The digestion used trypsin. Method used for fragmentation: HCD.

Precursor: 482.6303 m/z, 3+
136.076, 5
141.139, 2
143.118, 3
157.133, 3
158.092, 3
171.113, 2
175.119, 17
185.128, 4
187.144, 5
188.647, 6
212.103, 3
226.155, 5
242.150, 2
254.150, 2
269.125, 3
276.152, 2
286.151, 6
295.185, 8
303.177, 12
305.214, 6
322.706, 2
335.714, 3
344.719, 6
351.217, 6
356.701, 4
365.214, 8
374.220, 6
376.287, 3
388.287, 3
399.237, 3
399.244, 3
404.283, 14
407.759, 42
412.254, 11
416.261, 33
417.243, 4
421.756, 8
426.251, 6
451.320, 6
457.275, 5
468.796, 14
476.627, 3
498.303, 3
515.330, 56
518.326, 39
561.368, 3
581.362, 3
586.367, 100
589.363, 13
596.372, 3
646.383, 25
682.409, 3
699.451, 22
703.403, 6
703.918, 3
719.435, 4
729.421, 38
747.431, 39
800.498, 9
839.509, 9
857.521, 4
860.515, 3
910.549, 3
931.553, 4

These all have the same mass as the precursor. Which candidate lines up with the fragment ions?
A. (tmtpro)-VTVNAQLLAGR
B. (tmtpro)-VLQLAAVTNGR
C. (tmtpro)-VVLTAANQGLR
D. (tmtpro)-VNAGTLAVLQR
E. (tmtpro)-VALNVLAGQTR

D ((tmtpro)-VNAGTLAVLQR). Looking at matched b and y ions, we get 4 for A, 2 for B, 2 for C, 15 for D and 2 for E.

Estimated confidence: high
Fragment assignments: 175.119 is y1+; 303.177 is y2+; 416.261 is y3+; 515.330 is y4+; 586.367 is y5+; 699.451 is y6+; 800.498 is y7+; 857.521 is y8+; 404.283 is b1+; 518.326 is b2+; 589.363 is b3+; 646.383 is b4+; 747.431 is b5+; 860.515 is b6+; 931.553 is b7+; 158.092 is y1-NH3+; 286.151 is y2-NH3+; 399.237 is y3-NH3+; 498.303 is y4-NH3+; 839.509 is y8-H2O+; 910.549 is y9-H2O+; 729.421 is b5-H2O+; 376.287 is a1+; 561.368 is a3+; 719.435 is a5+; 476.627 is precursor-H2O+++; 143.118 is internal AV-CO; 157.133 is internal LA-CO; 171.113 is internal AV; 185.128 is internal LA; 242.150 is internal LQ; 412.254 is internal AVLQ; 305.214 is cleaved tag